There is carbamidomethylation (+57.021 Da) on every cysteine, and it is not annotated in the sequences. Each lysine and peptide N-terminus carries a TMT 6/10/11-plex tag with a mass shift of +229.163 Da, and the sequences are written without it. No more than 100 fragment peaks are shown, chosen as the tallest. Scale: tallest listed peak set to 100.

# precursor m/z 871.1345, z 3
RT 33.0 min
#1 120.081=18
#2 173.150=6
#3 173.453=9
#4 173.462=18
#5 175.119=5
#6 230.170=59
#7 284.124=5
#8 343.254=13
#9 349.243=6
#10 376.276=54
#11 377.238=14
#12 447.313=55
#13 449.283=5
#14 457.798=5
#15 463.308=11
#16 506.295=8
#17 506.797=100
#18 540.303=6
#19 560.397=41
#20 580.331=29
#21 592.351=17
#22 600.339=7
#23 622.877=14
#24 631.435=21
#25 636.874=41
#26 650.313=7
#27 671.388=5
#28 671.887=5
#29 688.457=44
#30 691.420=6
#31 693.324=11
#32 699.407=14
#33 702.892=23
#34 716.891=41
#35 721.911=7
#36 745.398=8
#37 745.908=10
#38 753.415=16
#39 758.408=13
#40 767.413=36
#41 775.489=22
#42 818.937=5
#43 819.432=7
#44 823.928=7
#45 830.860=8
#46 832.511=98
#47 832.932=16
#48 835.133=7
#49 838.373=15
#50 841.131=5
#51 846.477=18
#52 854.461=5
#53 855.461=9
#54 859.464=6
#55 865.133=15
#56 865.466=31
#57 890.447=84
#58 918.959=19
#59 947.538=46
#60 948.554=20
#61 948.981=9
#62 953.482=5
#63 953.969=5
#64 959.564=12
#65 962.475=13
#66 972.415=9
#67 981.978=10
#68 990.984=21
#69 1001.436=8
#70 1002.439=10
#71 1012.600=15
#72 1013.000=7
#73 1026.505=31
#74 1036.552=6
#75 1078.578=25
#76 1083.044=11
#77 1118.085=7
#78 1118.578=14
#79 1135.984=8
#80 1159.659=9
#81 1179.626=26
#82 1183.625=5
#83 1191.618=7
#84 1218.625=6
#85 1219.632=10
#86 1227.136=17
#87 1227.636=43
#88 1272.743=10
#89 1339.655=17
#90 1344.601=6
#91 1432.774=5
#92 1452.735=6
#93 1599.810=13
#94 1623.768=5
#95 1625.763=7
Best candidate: FYKDFLCTMDGSGALAK
ID confidence: confident, 99%
Modified residues: only the fixed ones
Formula: C110[13C]12H190N23[15N]3O32S2
Calculated mass: 2610.3795 Da
Cleavages seen: 16 of 16
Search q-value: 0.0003
Protein match: Coiled-coil domain-containing protein 81 (CCDC81, Q6ZN84)
Residues: 165-181
Ion assignments: 120.081 -> imm. F, 230.170 -> tag ion, 349.243 -> a1, 376.276 -> y1, 377.238 -> b1, 447.313 -> y2, 449.283 -> b3^2, 506.797 -> b4^2, 540.303 -> b2, 560.397 -> y3, 580.331 -> b5^2, 631.435 -> y4, 636.874 -> b6^2, 688.457 -> y5, 716.891 -> b7^2, 758.408 -> b8-H2O^2, 767.413 -> b8^2, 775.489 -> y6, 823.928 -> b9-H2O^2, 832.511 -> y7, 832.932 -> b9^2, 865.133 -> precursor-H2O^3, 865.466 -> precursor-NH3^3, 890.447 -> b10^2, 918.959 -> b11^2, 947.538 -> y8, 953.969 -> b12-NH3^2, 962.475 -> b12^2, 981.978 -> b13-H2O^2, 990.984 -> b13^2, 1026.505 -> b14^2, 1036.552 -> y15^2, 1078.578 -> y9, 1083.044 -> b15^2, 1118.085 -> y16^2, 1118.578 -> y16^2 13C, 1159.659 -> b5, 1179.626 -> y10, 1272.743 -> b6, 1339.655 -> y11, 1432.774 -> b7, 1452.735 -> y12, 1599.810 -> y13

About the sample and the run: Organism of origin: Homo sapiens. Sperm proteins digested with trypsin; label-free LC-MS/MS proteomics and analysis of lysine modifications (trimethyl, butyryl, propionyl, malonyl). Protease for the digest: trypsin. Instrument: Orbitrap Fusion (fragmentation by HCD).